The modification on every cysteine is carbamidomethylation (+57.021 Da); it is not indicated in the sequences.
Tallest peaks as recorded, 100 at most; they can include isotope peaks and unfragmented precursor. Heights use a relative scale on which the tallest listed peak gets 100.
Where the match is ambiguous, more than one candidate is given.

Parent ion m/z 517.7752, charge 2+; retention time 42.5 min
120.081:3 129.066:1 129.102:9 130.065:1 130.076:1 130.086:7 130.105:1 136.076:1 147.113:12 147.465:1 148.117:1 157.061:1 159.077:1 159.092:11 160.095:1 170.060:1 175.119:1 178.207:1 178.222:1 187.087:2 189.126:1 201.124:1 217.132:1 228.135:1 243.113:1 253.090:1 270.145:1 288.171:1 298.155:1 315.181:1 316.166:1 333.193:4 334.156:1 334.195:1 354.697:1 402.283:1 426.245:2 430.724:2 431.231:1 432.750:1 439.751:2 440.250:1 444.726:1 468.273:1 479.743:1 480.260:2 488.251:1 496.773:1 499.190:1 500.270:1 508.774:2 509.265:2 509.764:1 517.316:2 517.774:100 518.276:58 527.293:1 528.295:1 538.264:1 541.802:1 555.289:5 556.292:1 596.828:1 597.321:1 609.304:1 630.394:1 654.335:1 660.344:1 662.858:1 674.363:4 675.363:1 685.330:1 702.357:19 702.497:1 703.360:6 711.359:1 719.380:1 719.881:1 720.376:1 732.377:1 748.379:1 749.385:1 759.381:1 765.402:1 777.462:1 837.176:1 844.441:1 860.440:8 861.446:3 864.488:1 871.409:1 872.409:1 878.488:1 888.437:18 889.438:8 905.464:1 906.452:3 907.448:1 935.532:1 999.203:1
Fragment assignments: 147.113 = y1 +K | 333.193 = y2 +W | 480.260 = y3 +F | 609.304 = y4 +E | 765.402 = y5 +R | 878.488 = y6 +L | 439.751 = y6^2 | 157.061 = b1 +[Acetyl]-N | 270.145 = b2 +L | 426.245 = b3 +R | 555.289 = b4 +E | 702.357 = b5 +F | 888.437 = b6 +W | 444.726 = b6^2 | 129.102 = y1-H2O | 130.086 = y1-NH3 | 315.181 = y2-H2O | 316.166 = y2-NH3 | 748.379 = y5-NH3 | 538.264 = b4-NH3 | 685.330 = b5-NH3 | 871.409 = b6-NH3 | 129.066 = a1 | 527.293 = a4 | 674.363 = a5 | 860.440 = a6 | 508.774 = prec-H2O^2 | 509.265 = prec-NH3^2 | 517.774 = prec^2 | 334.156 = internal FW | 120.081 = immonium F | 159.092 = immonium W | 148.117 = y1+i | 160.095 = immonium W+i | 334.195 = y2+i | 440.250 = y6^2+i | 509.764 = prec-NH3^2+i | 518.276 = prec^2+i | 528.295 = a4+i | 556.292 = b4+i | 675.363 = a5+i | 703.360 = b5+i | 749.385 = y5-NH3+i | 861.446 = a6+i | 872.409 = b6-NH3+i | 889.438 = b6+i
Putative peptide: [Acetyl]-NLREFWK [85%]
Chemical formula: C49H71N13O12
Calculated mass: 1033.5345 Da
Precursor mass error: +1.3 ppm
Cleavages seen: 6 of 6
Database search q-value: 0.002
Order taken from the database: none

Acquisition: Conditions of this sample: run type: standard; material: synthetic tryptic peptide pool. How were the spectra acquired? On Orbitrap Fusion ETD, using HCD. These are synthetic peptides, not a digest.